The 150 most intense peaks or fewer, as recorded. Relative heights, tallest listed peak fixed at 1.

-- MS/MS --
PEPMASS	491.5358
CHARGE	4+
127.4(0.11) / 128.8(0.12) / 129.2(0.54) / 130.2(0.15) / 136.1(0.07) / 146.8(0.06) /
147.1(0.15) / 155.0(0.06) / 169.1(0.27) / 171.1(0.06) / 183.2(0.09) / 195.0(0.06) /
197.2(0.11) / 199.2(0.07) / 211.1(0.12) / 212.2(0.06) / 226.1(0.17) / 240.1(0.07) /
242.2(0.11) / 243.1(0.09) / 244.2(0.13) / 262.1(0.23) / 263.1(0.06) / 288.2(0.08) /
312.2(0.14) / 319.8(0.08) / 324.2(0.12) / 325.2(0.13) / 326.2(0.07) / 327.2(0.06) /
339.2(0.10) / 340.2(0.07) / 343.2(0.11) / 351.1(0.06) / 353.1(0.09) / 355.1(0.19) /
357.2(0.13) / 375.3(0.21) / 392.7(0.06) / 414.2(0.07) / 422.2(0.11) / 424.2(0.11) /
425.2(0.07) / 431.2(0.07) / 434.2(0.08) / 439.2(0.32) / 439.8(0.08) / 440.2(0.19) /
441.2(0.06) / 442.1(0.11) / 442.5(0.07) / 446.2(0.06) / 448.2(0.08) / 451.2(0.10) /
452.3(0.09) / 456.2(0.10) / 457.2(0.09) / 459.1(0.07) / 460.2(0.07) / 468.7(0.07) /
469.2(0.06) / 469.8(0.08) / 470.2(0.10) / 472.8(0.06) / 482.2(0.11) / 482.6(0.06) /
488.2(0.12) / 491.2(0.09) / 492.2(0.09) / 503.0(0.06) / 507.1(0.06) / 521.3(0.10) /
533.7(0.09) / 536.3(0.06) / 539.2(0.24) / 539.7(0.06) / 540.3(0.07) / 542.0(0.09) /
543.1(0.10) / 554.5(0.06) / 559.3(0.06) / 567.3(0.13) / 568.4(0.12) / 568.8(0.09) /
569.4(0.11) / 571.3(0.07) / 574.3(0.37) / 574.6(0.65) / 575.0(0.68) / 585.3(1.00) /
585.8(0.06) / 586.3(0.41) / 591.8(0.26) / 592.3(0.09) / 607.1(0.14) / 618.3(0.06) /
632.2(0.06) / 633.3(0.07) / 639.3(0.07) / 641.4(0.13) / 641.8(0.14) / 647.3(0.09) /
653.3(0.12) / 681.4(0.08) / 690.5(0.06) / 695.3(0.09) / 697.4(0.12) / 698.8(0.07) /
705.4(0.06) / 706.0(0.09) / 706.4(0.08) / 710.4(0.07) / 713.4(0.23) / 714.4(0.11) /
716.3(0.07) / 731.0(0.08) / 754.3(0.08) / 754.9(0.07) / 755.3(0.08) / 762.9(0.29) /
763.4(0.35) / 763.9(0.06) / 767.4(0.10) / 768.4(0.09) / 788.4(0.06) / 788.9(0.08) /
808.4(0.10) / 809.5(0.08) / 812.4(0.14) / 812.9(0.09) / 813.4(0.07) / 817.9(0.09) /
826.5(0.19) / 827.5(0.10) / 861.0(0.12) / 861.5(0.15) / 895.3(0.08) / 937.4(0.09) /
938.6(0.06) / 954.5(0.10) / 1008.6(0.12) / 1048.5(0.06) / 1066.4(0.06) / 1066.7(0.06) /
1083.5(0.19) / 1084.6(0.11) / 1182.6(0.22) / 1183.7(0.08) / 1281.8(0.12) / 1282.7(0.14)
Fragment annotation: 147.1 y1; 262.1 y2; 375.3 y3; 488.2 y4; 585.3 y5; 713.4 y6; 826.5 y7; 954.5 y8; 1083.5 y9; 1182.6 y10; 591.8 y10++; 1281.8 y11; 641.8 y11++; 705.4 y12++; 763.4 y13++; 812.4 y14++; 861.0 y15++; 574.6 y15+++; 439.2 b5; 470.2 y4-H2O; 567.3 y5-H2O; 226.1 b3-NH3; 312.2 a4; 129.2 b2 or y1-H2O; 357.2 y3-H2O or y6++; 714.4 y6 isotope; 827.5 y7 isotope; 1084.6 y9 isotope; 1183.7 y10 isotope
Suggested sequence: AGNPVDKVVEQLKPLLDK, firm
PTMs: none; Calculated monoisotopic mass: 1962.1150 Da; Precursor mass error: -0.4 ppm; Matched intensity: 35%; Bond coverage: 15 of 17; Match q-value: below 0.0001; Organism: Trichodesmium erythraeum; Stretches of unproven order: A1-N3

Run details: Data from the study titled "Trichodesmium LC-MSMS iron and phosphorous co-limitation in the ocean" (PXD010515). This one is from Trichodesmium erythraeum IMS101. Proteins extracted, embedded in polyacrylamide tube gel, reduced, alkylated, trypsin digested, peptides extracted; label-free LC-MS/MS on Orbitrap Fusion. The sample: strain: IMS101. Peptides were generated by digestion with trypsin. The instrument used was Orbitrap Fusion. Fragment m/z values are accurate only to about 0.5.